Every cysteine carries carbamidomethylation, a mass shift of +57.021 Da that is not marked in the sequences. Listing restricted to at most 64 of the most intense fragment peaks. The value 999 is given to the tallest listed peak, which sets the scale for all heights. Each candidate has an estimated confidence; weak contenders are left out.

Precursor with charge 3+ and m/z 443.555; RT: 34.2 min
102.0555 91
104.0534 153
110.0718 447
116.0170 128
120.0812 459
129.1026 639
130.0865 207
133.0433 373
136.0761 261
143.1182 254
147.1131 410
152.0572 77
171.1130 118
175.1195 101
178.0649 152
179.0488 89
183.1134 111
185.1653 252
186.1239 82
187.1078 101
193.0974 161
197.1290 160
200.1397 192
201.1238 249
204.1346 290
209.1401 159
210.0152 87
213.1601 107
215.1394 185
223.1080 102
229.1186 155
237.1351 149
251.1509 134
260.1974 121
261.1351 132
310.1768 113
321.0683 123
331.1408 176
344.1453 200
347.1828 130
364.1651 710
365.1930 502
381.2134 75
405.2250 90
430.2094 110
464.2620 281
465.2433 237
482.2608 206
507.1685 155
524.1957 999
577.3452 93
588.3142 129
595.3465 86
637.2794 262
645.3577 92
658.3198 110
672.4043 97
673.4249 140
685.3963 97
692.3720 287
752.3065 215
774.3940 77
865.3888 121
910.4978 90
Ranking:
1. NIHVLDLCCGK	99%
Share of listed intensity explained: 63%
Bond coverage: 8 of 10
Source protein: mRNA (guanine-N(7))-methyltransferase (LOC116289651, A0A6P8HIP5)
Location: 127-137
Measured neutral mass: 1327.643 Da
Order not fixed by the main ion series: N1-H3
Identified fragments:
524.1957,y4
364.1651,y3
129.1026,y1-H2O
365.1930,b3
110.0718,immonium H
147.1131,y1
133.0433,immonium C(cam)
204.1346,y2
692.3720,b6
464.2620,b4
637.2794,y5
185.1653,int. VL-CO
201.1238,int. LD-CO
465.2433,int. HVLD
752.3065,y6
130.0865,y1-NH3
200.1397,a2
209.1401,int. HV-CO
507.1685,y4-NH3
229.1186,int. LD
237.1351,int. HV
251.1509,int. IH
347.1828,b3-H2O
321.0683,int. CC
865.3888,y7
213.1601,int. VL
187.1078,y2-NH3
577.3452,b5
186.1239,y2-H2O

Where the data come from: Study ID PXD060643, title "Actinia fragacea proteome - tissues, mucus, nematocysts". Species of origin: Actinia fragacea. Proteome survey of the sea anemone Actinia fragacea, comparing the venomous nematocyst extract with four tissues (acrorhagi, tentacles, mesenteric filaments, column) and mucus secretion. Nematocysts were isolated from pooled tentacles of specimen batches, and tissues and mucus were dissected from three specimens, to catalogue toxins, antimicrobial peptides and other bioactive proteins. Recorded for this sample: extract: SDT buffer protein extract, trypsin digest. Proteins were cut into peptides with trypsin. Spectra were recorded on Q Exactive HF using HCD fragmentation.